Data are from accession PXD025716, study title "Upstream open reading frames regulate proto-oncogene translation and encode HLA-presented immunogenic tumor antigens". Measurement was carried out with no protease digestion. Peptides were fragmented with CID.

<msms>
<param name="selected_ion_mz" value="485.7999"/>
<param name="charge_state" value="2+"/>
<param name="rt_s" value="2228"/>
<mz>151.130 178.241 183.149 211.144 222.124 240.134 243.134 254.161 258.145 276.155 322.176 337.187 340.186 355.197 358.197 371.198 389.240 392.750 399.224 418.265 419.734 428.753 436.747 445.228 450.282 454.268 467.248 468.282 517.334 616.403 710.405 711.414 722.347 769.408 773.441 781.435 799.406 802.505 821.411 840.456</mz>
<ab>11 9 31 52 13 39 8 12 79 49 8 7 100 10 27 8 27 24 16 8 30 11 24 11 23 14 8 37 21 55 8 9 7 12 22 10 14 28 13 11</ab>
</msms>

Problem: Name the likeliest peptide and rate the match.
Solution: APSVVVKGTL (99%)

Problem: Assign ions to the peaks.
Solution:
b4-H2O+: 337.187
b4+: 355.197
y8-H2O++: 392.750
y4+: 418.265
y9++: 450.282
b5+: 454.268
y5+: 517.334
y6+: 616.403
y8+: 802.505